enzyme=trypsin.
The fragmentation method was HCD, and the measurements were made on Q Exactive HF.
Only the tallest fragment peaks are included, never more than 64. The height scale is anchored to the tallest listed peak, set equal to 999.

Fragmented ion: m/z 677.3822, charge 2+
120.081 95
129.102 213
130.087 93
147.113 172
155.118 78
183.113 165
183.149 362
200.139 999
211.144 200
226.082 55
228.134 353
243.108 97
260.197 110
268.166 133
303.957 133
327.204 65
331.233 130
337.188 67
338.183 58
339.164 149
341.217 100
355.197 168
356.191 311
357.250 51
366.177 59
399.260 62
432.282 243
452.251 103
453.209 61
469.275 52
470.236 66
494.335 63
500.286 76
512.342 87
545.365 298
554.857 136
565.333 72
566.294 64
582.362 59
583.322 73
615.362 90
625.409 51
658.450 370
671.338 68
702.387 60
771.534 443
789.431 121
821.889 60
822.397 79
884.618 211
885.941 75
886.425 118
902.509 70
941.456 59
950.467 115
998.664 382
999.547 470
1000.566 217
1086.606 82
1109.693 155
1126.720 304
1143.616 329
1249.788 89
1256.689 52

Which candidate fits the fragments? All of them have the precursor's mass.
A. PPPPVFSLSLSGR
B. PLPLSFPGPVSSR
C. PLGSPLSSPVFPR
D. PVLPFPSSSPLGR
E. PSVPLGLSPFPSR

Answer: C (PLGSPLSSPVFPR). Ion types: b and y; matched: 1 for A, 3 for B, 13 for C, 1 for D and 1 for E.

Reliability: 0.99
Peak labels: 120.081 Imm-F | 183.149 a2 | 211.144 b2 | 268.166 b3 | 327.204 a4 | 337.188 b4-H2O | 355.197 b4 | 452.251 b5 | 500.286 y9^2+ | 565.333 b6 | 615.362 y5 | 702.387 y6 | 789.431 y7 | 902.509 y8 | 1086.606 y10 | 1143.616 y11 | 1256.689 y12